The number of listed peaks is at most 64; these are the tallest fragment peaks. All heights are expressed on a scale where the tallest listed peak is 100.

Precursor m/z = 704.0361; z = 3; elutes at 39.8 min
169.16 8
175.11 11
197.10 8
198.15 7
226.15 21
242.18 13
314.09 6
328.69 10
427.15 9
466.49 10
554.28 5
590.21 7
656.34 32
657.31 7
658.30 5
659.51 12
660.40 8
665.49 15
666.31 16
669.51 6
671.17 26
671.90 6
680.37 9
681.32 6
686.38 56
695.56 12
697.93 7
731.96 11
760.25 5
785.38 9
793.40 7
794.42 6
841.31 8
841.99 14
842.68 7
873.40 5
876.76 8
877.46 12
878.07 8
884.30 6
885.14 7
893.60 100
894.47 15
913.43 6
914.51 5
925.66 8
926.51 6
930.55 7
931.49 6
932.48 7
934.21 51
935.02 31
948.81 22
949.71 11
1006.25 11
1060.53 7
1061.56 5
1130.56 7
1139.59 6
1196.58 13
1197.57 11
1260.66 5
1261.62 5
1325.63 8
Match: VPQPLLHEGPEQEPEAIAR, firm, 99%
Elemental formula: C93H148N26O30
Calculated monoisotopic mass: 2109.0855 Da
Precursor mass error: +0.5 ppm
Bonds covered: 10 of 18
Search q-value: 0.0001
Residues the ladder does not order: P4-L6, H7-E8, P10-E11, Q12-E13, P14-A16, I17-A18
Peaks accounted for:
169.16 8 = a2
175.11 11 = y1
197.10 8 = b2
198.15 7 = unassigned
226.15 21 = unassigned
242.18 13 = unassigned
314.09 6 = unassigned
328.69 10 = y6++
427.15 9 = unassigned
466.49 10 = unassigned
554.28 5 = unassigned
590.21 7 = unassigned
656.34 32 = y6
657.31 7 = y6 13C
658.30 5 = unassigned
659.51 12 = unassigned
660.40 8 = unassigned
665.49 15 = unassigned
666.31 16 = unassigned
669.51 6 = unassigned
671.17 26 = y18+++
671.90 6 = unassigned
680.37 9 = unassigned
681.32 6 = unassigned
686.38 56 = unassigned
695.56 12 = unassigned
697.93 7 = unassigned
731.96 11 = y13++
760.25 5 = unassigned
785.38 9 = y7 or b7
793.40 7 = unassigned
794.42 6 = unassigned
841.31 8 = unassigned
841.99 14 = unassigned
842.68 7 = unassigned
873.40 5 = unassigned
876.76 8 = b16++
877.46 12 = unassigned
878.07 8 = unassigned
884.30 6 = unassigned
885.14 7 = unassigned
893.60 100 = y16++
894.47 15 = unassigned
913.43 6 = y8
914.51 5 = unassigned
925.66 8 = unassigned
926.51 6 = unassigned
930.55 7 = unassigned
931.49 6 = unassigned
932.48 7 = unassigned
934.21 51 = unassigned
935.02 31 = unassigned
948.81 22 = unassigned
949.71 11 = unassigned
1006.25 11 = y18++
1060.53 7 = unassigned
1061.56 5 = unassigned
1130.56 7 = unassigned
1139.59 6 = y10
1196.58 13 = y11
1197.57 11 = unassigned
1260.66 5 = unassigned
1261.62 5 = unassigned
1325.63 8 = unassigned

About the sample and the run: The analysed material came from Homo sapiens. The sample: material: skeletal muscle biopsy; clinical group: healthy (no neuromuscular disorder); extract: whole tissue protein lysate, tryptic digest. Protease: trypsin. Instrument and fragmentation method: Orbitrap Fusion Lumos, HCD. Fragment masses are of low resolution, good to about 0.5 m/z.